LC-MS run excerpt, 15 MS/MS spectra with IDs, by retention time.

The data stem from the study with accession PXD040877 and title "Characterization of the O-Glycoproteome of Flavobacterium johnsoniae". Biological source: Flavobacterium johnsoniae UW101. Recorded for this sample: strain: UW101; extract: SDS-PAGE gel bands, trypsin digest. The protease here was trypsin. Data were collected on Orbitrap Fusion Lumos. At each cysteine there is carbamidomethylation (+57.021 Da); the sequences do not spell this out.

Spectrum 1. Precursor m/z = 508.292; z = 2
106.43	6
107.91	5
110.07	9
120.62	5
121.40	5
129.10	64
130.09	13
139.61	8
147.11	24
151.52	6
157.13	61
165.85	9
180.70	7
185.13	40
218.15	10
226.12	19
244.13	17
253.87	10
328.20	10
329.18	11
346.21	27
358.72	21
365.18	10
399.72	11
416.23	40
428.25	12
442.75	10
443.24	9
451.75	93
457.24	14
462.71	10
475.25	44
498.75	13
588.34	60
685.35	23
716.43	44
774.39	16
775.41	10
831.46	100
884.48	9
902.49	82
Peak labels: 129.10: y1-18; 130.09: y1-17; 147.11: y1; 157.13: a2; 185.13: b2; 218.15: y2; 244.13: int. DK; 328.20: y3-18; 329.18: y3-17; 346.21: y3; 358.72: y6^2; 399.72: b7^2; 416.23: y7^2; 428.25: b4; 442.75: y8-18^2; 443.24: y8-17^2; 451.75: y8^2; 457.24: y4-18; 475.25: y4; 588.34: y5; 716.43: y6; 831.46: y7; 884.48: y8-18; 902.49: y8
What it could be: {"IADKIEQAK": "firm, 99%"}
Elemental formula: C44H78N12O15 | Bond coverage: 8 of 8 | Protein match: Peptidase family M61 domain protein (Fjoh_2360, A5FHC7) | Neutral mass: 1014.569 Da

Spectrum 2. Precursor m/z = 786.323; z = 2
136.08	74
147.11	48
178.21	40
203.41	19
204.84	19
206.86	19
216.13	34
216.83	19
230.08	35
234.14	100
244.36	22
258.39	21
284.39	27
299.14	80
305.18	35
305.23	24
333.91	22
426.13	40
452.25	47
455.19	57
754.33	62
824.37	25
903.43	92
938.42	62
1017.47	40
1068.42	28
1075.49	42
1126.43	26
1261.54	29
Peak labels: 136.08: Y immonium; 147.11: y1; 216.13: y2-18; 234.14: y2; 305.18: y3; 426.13: b3; 452.25: y4; 754.33: prec-64^2; 824.37: y7; 938.42: y8; 1075.49: y9; 1261.54: y11
What it could be: {"YM[Oxidation]DAHNENEFASK": "firm, 99%"}
Elemental formula: C66H94N18O25S | Bond coverage: 9 of 12 | Protein match: Leucine--tRNA ligase (leuS, A5FMG2) | Neutral mass: 1570.631 Da

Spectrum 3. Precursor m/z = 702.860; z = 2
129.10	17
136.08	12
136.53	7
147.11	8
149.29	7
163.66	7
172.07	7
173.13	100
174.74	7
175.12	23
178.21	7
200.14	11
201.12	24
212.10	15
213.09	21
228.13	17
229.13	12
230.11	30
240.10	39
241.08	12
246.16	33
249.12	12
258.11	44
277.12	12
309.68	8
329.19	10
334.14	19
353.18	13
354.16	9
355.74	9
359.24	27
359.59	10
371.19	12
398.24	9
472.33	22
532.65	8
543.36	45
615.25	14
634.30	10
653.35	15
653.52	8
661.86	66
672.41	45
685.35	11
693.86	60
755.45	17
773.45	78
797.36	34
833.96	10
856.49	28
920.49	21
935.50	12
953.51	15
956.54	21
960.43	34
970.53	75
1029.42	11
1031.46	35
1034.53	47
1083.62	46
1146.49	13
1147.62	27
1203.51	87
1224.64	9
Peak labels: 175.12: y1; 200.14: int. IN-28; 228.13: int. IN; 229.13: y2-17; 230.11: a2; 240.10: b2-18; 241.08: b2-17; 246.16: y2; 258.11: b2; 353.18: b3-18; 354.16: b3-17; 359.24: y3; 371.19: b3; 472.33: y4; 543.36: y5; 615.25: b5-17; 672.41: y6; 693.86: prec-18^2; 755.45: y7-18; 773.45: y7; 856.49: y8-64; 920.49: y8; 970.53: y9-64; 1034.53: y9; 1083.62: y10-64; 1147.62: y10
What it could be: {"QEINM[Oxidation]TEALIAR": "firm, 99%"}
Elemental formula: C58H101N17O21S | Bond coverage: 10 of 11 | Protein match: NADH dehydrogenase subunit E (nuoE, A5FKI6) | Neutral mass: 1403.705 Da
Likely interfering peptide: TVGDAYYQEMAR, 2+, precursor 702.32. Ions: 201.12: b2; 634.30: y5; 797.36: y6; 960.43: y7; 1031.46: y8; 1146.49: y9; 1203.51: y10

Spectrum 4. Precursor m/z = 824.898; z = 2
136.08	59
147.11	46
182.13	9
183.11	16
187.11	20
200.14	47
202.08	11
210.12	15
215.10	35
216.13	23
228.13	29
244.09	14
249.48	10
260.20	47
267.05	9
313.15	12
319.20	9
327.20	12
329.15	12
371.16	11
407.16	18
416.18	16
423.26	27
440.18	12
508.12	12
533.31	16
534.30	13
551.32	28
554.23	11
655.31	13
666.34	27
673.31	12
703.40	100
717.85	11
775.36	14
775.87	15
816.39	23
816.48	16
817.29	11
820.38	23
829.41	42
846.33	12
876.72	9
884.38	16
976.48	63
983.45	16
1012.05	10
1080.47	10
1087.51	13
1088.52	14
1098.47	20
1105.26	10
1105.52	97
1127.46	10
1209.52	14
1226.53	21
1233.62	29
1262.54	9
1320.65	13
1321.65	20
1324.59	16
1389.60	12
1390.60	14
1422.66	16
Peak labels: 136.08: Y immonium; 147.11: y1; 187.11: a2; 202.08: int. NS; 215.10: b2; 216.13: int. SK; 244.09: int. DQ; 260.20: y2; 329.15: b3; 407.16: int. YDQ; 416.18: b4; 423.26: y3; 440.18: int. EFY; 533.31: y4-18; 534.30: y4-17; 551.32: y4; 554.23: int. FYDQ; 655.31: b6-18; 666.34: y5; 673.31: b6; 717.85: y11^2; 775.36: y12^2; 775.87: y12^2 13C; 816.39: prec-17^2; 820.38: b7; 829.41: y6; 976.48: y7; 983.45: b8; 1080.47: b9-18; 1087.51: y8-18; 1088.52: y8-18 13C; 1098.47: b9; 1105.52: y8; 1209.52: b10-17; 1226.53: b10; 1233.62: y9; 1320.65: y10; 1321.65: y10 13C; 1389.60: b11; 1390.60: b11 13C
What it could be: {"VDNSKEFYDQYLK": "firm, 99%"}
Elemental formula: C75H109N17O25 | Bond coverage: 12 of 12 | Protein match: Uncharacterized protein (Fjoh_0601, A5FMD1) | Neutral mass: 1647.781 Da

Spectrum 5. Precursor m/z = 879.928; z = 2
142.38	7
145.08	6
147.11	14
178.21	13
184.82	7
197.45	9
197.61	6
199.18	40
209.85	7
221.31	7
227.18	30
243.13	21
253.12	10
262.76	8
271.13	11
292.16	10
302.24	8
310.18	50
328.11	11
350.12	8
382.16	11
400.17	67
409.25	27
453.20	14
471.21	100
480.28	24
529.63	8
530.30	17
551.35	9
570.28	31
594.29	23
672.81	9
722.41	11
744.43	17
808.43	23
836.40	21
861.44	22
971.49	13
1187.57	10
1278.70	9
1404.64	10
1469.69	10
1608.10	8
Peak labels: 147.11: y1; 199.18: a2; 227.18: b2; 530.30: y5-64; 594.29: y5; 744.43: y7-64; 808.43: y7; 971.49: y8; 1187.57: y10
What it could be: {"ILESEDTYTISM[Oxidation]NVK": "good, 90%"}
Elemental formula: C75H123N17O29S | Bond coverage: 6 of 14 | Protein match: Hypothetical lipoprotein (Fjoh_5022, A5F9U5) | Neutral mass: 1757.841 Da

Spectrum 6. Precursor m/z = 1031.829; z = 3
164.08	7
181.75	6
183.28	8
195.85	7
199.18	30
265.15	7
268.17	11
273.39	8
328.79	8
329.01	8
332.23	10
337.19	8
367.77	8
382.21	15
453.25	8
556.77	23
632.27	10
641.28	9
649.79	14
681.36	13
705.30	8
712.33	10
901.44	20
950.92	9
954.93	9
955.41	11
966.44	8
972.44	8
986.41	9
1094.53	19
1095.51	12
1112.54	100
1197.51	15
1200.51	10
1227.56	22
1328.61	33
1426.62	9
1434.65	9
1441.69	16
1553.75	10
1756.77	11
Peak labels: 199.18: a2; 268.17: int. IPG; 332.23: y3; 382.21: int. PGLN; 453.25: int. PGLNA; 556.77: y10^2; 681.36: y6; 901.44: y8; 1094.53: y10-18; 1095.51: y10-17; 1112.54: y10; 1227.56: y11; 1328.61: y12; 1441.69: y13
What it could be: {"IIPGLNAGSDENQNTQITDPNGYSFDGKK": "good, 90%"}
Elemental formula: C132H205N37O49 | Bond coverage: 7 of 28 | Protein match: VWFA domain-containing protein (Fjoh_2058, A5FI82) | Neutral mass: 3092.465 Da

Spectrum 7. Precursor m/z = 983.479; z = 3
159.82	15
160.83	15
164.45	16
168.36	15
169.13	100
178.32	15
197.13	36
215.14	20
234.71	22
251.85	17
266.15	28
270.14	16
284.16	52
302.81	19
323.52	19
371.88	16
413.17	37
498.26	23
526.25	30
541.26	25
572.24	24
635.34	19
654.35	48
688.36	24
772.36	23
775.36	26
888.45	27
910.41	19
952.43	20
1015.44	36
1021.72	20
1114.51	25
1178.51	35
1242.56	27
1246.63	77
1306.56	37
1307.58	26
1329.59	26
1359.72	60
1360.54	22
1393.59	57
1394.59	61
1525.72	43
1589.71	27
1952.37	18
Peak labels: 197.13: b2-18; 215.14: b2; 284.16: b3-18; 413.17: int. PEDA; 526.25: int. PEDAI; 572.24: y4; 635.34: b6; 688.36: b7-18; 772.36: y6; 1015.44: y8; 1114.51: y9-64; 1178.51: y9; 1242.56: y11-64; 1246.63: b12; 1306.56: y11; 1329.59: y12-64; 1359.72: b13; 1393.59: y12; 1394.59: y12 13C; 1525.72: y14-64; 1589.71: y14
What it could be: {"LTSAVYAKPEDAIPVSGAYNESLM[Oxidation]YDK": "good, 90%"}
Elemental formula: C131H202N30O45S | Bond coverage: 10 of 26 | Protein match: YD repeat-containing protein (Fjoh_3729, A5FDH8) | Neutral mass: 2947.415 Da

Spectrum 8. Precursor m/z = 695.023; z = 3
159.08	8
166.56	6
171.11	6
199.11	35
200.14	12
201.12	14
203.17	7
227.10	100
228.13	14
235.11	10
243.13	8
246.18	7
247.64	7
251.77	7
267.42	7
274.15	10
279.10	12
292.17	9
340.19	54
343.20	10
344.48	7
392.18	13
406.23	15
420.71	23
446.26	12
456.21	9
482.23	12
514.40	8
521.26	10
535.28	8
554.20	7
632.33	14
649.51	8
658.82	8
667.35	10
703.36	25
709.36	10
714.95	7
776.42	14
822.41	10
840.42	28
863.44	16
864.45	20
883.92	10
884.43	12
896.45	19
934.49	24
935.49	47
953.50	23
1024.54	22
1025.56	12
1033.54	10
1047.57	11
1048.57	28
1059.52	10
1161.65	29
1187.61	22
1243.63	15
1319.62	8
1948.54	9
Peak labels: 246.18: y2; 274.15: b2-18; 292.17: b2; 392.18: int. YDL; 420.71: y8^2; 446.26: y4; 521.26: b8-18^2; 632.33: y6; 667.35: b5; 703.36: y7; 822.41: y8-18; 840.42: y8; 883.92: b15^2; 884.43: b15^2 13C; 896.45: b7; 935.49: y9-18; 953.50: y9; 1024.54: y10; 1059.52: b8; 1187.61: y11; 1243.63: b10
What it could be: {"KYDLFTQYALHAADEAVK": "firm, 99%"}
Elemental formula: C96H143N23O29 | Bond coverage: 11 of 17 | Protein match: Beta-ketoacyl-ACP synthase II (Fjoh_4313, A5FBV0) | Neutral mass: 2082.047 Da

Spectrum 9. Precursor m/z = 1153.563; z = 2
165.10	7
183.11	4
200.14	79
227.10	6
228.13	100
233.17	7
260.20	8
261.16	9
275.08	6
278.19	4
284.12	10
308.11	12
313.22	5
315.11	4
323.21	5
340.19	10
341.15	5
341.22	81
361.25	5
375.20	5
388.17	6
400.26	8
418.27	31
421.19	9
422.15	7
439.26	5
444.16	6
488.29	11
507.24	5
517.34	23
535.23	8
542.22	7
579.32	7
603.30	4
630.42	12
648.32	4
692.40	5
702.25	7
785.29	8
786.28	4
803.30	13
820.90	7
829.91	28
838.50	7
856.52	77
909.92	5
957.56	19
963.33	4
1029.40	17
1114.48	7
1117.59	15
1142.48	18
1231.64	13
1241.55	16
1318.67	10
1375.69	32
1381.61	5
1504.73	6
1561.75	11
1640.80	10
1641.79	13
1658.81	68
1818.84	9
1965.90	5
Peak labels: 200.14: a2; 227.10: int. PE; 228.13: b2; 233.17: int. IF-28; 260.20: y2; 261.16: int. IF; 275.08: int. NC; 284.12: int. PGE; 308.11: int. FC; 313.22: a3; 315.11: int. CPG; 323.21: b3-18; 340.19: int. PEI; 341.15: int. PGEG; 341.22: b3; 361.25: y3; 400.26: y4-18; 418.27: y4; 421.19: int. IFC; 439.26: int. PEIV; 444.16: int. CPGE; 488.29: b4; 517.34: y5; 542.22: int. PGEGSN; 630.42: y6; 648.32: b5; 820.90: y16-18^2; 829.91: y16^2; 838.50: y8-18; 856.52: y8; 909.92: y17^2; 957.56: y9; 1117.59: y10; 1231.64: y11; 1318.67: y12; 1375.69: y13; 1504.73: y14; 1561.75: y15; 1640.80: y16-18; 1641.79: y16-17; 1658.81: y16; 1818.84: y17; 1965.90: y18
What it could be: {"NIIFCPGEGSNCTPEIVGTIK": "firm, 99%"}
Elemental formula: C99H160N26O33S2 | Bond coverage: 17 of 20 | Protein match: PKD domain containing protein (Fjoh_0603, A5FMD3) | Neutral mass: 2305.111 Da

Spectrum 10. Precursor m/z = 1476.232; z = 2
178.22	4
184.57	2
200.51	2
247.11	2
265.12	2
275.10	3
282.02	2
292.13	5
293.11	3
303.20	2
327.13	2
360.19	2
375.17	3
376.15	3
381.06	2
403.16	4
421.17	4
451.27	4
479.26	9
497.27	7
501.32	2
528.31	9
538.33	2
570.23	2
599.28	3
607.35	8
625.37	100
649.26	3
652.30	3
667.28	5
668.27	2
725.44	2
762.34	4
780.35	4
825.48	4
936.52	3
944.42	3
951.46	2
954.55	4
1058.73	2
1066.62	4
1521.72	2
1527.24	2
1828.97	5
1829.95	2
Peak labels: 265.12: a2; 275.10: b2-18; 292.13: int. YQ; 293.11: b2; 303.20: y3; 327.13: int. YY; 403.16: b3-18; 421.17: b3; 479.26: int. PPQGV; 528.31: y5; 625.37: y6; 667.28: b5-18; 780.35: b6-18; 825.48: y8; 936.52: y9-17; 1066.62: y10
What it could be: {"EYQYTLYYYDQAGNLIQTVPPQGVK": "good, 90%"}
Elemental formula: C137H199N31O42 | Bond coverage: 7 of 24 | Protein match: YD repeat protein (Fjoh_0606, A5FMC0) | Neutral mass: 2950.449 Da

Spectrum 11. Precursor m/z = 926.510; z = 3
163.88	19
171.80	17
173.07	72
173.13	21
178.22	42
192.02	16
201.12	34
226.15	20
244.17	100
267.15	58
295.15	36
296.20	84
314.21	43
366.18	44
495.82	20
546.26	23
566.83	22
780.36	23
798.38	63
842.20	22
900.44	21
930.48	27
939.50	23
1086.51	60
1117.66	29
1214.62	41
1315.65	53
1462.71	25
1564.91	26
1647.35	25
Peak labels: 173.13: a2; 201.12: b2; 226.15: y2-18; 244.17: y2; 296.20: b3-18; 314.21: b3; 900.44: y8; 1086.51: y10; 1117.66: b10; 1315.65: y12; 1462.71: y13
What it could be: {"ISLVKYIVSNVVFTKADGSTFTYPK": "good, 90%"}
Elemental formula: C131H205N29O37 | Bond coverage: 8 of 24 | Protein match: Hypothetical lipoprotein (Fjoh_5006, A5F9W8) | Neutral mass: 2776.508 Da

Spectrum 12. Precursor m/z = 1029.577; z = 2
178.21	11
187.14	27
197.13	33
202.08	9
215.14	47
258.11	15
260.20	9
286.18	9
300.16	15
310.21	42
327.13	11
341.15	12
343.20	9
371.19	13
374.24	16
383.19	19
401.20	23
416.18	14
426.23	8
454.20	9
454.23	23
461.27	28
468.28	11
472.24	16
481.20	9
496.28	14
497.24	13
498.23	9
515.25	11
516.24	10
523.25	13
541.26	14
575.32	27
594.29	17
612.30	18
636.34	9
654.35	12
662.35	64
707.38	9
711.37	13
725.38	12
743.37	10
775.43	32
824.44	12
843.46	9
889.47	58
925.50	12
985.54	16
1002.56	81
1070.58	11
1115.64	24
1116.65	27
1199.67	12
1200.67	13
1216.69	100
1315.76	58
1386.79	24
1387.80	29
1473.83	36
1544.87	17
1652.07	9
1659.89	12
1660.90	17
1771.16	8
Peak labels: 187.14: a2; 197.13: b2-18; 202.08: int. SN; 215.14: b2; 258.11: int. ADA; 260.20: y2; 286.18: int. TIA; 300.16: int. IAD; 310.21: b3-18; 371.19: int. IADA; 374.24: y3; 401.20: int. TIAD; 461.27: y4; 496.28: b5-18; 575.32: y5; 654.35: b7-18; 662.35: y6; 725.38: b8-18; 775.43: y7; 889.47: y8; 925.50: b10-18; 985.54: y9-17; 1002.56: y9; 1115.64: y10; 1116.65: y10 13C; 1199.67: y11-17; 1200.67: y11-17 13C; 1216.69: y11; 1315.76: y12; 1386.79: y13; 1387.80: y13 13C; 1473.83: y14; 1544.87: y15; 1659.89: y16; 1660.90: y16 13C
What it could be: {"ITIADASAVTILNLSNSNIK": "firm, 99%"}
Elemental formula: C89H156N24O31 | Bond coverage: 16 of 19 | Protein match: Regulator of chromosome condensation, RCC1 (Fjoh_1189, A5FKP6) | Neutral mass: 2057.139 Da

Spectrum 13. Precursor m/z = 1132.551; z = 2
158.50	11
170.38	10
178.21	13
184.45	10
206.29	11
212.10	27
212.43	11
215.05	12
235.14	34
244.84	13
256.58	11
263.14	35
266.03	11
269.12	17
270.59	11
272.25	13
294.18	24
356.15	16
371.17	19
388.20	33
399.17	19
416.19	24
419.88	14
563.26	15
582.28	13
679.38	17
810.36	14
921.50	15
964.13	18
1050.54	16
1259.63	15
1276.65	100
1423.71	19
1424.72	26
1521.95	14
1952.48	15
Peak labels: 235.14: a2; 263.14: b2; 269.12: int. PNG; 294.18: y2; 356.15: int. PEE; 416.19: int. PNGF; 563.26: int. PNGFF; 679.38: y6; 921.50: y8; 1050.54: y9; 1276.65: y11; 1423.71: y12; 1424.72: y12 13C
What it could be: {"VYYPNGFFPEEIENASIFK": "good, 90%"}
Elemental formula: C109H150N22O31 | Bond coverage: 7 of 18 | Protein match: Hypothetical lipoprotein (Fjoh_3339, A5FEM0) | Neutral mass: 2263.087 Da

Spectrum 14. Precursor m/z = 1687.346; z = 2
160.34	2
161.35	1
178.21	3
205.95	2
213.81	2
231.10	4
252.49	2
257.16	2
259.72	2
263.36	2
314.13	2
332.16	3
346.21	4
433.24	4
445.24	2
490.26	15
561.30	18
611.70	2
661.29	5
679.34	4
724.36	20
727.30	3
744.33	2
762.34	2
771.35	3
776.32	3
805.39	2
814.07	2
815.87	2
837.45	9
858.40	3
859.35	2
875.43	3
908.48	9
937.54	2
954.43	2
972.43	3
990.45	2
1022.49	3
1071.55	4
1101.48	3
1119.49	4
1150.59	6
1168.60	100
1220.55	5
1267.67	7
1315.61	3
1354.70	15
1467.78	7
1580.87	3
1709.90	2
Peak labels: 231.10: b2; 257.16: y2-18; 314.13: int. DPT; 332.16: int. PYA; 346.21: y3; 433.24: y4; 445.24: int. PYAL; 490.26: y5; 561.30: y6; 679.34: int. PYALYA; 724.36: y7; 771.35: b8; 837.45: y8; 908.48: y9; 972.43: b10; 1071.55: y10; 1101.48: b11-18; 1119.49: b11; 1150.59: y11-18; 1168.60: y11; 1220.55: b12; 1267.67: y12; 1315.61: b13-18; 1354.70: y13; 1467.78: y14; 1580.87: y15
What it could be: {"TEIDPTGGSNFTISGTSQLLSVPYALYAGSAQK": "firm, 99%"}
Elemental formula: C149H233N37O52 | Bond coverage: 18 of 32 | Protein match: Uncharacterized protein (Fjoh_3420, A5FEC9) | Neutral mass: 3372.677 Da

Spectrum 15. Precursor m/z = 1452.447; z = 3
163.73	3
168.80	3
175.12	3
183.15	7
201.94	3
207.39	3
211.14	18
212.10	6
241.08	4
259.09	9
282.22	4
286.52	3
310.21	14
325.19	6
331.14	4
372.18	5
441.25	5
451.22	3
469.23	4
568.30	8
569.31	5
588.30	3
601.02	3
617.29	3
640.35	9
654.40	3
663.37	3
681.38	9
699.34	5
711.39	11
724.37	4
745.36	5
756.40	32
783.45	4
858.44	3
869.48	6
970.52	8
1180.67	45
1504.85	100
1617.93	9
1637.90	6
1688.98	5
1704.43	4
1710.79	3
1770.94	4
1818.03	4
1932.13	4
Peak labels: 175.12: y1; 183.15: int. IP-28; 211.14: int. IP; 212.10: int. PN; 241.08: b2-18; 259.09: b2; 310.21: int. PLV; 325.19: int. IPN; 331.14: int. MQA; 372.18: b3; 441.25: int. PLVM; 451.22: b4-18; 469.23: b4; 569.31: int. PLVMQ; 640.35: int. PLVMQA; 663.37: b6-18; 681.38: b6; 756.40: y7; 869.48: y8; 970.52: y9; 1180.67: y11; 1504.85: y14; 1617.93: y15; 1688.98: y16; 1818.03: y17
What it could be: {"EEIPLVMQAAPADVYAQIEKDLIEAIPNLPITLPANELGR": "good, 90%"}
Elemental formula: C196H320N48O61S | Bond coverage: 13 of 39 | Protein match: RagB/SusD domain protein (Fjoh_1561, A5FJL9) | Neutral mass: 4354.319 Da